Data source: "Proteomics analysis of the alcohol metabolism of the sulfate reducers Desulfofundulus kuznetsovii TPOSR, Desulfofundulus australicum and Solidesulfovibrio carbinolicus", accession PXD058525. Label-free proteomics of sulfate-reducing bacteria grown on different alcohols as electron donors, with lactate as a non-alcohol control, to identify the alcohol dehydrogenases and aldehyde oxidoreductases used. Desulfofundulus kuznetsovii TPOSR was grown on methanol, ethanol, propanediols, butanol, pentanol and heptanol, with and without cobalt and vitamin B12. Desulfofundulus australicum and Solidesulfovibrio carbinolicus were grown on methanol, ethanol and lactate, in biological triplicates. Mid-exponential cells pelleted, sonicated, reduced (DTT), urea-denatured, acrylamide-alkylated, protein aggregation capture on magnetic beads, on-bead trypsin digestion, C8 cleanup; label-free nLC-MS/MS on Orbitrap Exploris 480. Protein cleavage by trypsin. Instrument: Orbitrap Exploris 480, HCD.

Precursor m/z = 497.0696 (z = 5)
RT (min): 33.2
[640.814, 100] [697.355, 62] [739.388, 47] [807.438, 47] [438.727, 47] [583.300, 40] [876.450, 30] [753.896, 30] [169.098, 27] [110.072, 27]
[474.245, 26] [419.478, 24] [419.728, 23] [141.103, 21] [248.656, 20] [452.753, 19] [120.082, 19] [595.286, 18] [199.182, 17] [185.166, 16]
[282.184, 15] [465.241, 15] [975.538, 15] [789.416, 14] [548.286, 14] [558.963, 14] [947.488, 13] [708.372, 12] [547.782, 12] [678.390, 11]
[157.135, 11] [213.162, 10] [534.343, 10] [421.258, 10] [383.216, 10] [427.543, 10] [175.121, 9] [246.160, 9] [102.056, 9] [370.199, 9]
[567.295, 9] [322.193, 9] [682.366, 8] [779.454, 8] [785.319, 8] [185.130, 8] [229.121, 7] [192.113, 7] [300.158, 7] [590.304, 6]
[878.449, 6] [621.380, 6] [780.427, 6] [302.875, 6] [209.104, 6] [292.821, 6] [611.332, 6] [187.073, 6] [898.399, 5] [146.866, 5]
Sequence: VLAHLSGEPALLDAFAHGADIHAR
Chance of being right: 99%
Modified residues: none | Elemental formula: C111H173N33O32 | Monoisotopic mass: 2480.2924 Da | Precursor error: +7.7 ppm | Matched intensity: 85% | Cleavages seen: 21 of 23 | From protein: DNA polymerase I (polA, A0A4P6HPB9) | Neutral mass: 2480.312 Da | Order not shown by the fragments: V1-L2, A3-H4
Assignments:
175.121 y1
246.160 y2
383.216 y3
192.113 y3^2
248.656 y4^2
611.332 y5
682.366 y6
739.388 y7
370.199 y7^2
876.450 y8
438.727 y8^2
292.821 y8^3
947.488 y9
474.245 y9^2
547.782 y10^2
583.300 y11^2
640.814 y12^2
427.543 y12^3
697.355 y13^2
465.241 y13^3
753.896 y14^2
789.416 y15^2
558.963 y16^3
213.162 b2
421.258 b4
534.343 b5
621.380 b6
678.390 b7
807.438 b8
452.753 b9^2
975.538 b10
780.427 y15-H2O^2
185.166 a2
141.103 int(PA-CO)
157.135 int(LA-CO)
169.098 int(PA)
185.130 int(LA)
187.073 int(GE)
209.104 int(AH)
229.121 int(LD)
282.184 int(PAL)
300.158 int(LDA)
102.056 imm E
110.072 imm H
120.082 imm F
548.286 y10^2 iso1